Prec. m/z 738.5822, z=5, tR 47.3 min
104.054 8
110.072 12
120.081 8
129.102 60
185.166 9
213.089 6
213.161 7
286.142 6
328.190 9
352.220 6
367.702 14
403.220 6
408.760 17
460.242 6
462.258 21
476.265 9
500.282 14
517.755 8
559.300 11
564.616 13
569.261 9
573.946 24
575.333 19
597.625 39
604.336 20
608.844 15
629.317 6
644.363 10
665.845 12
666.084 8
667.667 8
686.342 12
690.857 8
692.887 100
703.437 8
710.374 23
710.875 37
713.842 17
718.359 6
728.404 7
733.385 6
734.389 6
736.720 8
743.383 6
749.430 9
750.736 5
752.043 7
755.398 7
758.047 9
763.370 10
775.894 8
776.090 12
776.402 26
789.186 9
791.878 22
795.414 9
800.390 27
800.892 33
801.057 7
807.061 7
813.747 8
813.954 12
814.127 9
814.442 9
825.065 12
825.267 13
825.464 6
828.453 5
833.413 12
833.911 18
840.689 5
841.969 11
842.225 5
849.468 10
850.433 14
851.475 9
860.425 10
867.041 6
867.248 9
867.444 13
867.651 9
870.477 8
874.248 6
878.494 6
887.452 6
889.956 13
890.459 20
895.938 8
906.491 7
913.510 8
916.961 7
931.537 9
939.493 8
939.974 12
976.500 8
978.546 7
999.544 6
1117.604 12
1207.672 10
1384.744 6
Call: IGDITEKIEEENIDVLVLDMPDPWNVVEHAKK
Certainty: fairly confident, 90%
Chemical formula: C164H262N40O54S | Theoretical neutral mass: 3687.8706 Da | Precursor error: +1.1 ppm | Intensity explained: 31% | Species: Methanococcus maripaludis | Precursor neutral mass: 3687.875 Da | Order not shown by the fragments: I1-D3, I4-T5, K7-E9, E10-N12, I13-D14, V15-L16, P21-D22, P23-K32
Peak labels: y10 at 1207.672, y10++ at 604.336, y10+++ at 403.220, y12++ at 710.374, y13++ at 775.894, y14++ at 833.413, y15++ at 889.956, y16++ at 939.493, b3 at 286.142, b5 at 500.282, b6 at 629.317, b9 at 999.544, b12++ at 686.342, b14++ at 800.390, y1-H2O at 129.102, b14-NH3++ at 791.878, imm. M at 104.054, imm. H at 110.072, y12++ iso1 at 710.875, b14++ iso1 at 800.892, y14++ iso1 at 833.911, y15++ iso1 at 890.459

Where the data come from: The study's record names Nitratidesulfovibrio vulgaris str. Hildenborough and Methanococcus maripaludis S2. Recorded for this sample: treatment: monoculture; material: whole cells; medium: CCMA medium, anaerobic, 37 °C; time: stationary phase. Peptides were generated by digestion with trypsin. Data were collected with HCD fragmentation on Orbitrap Exploris 480.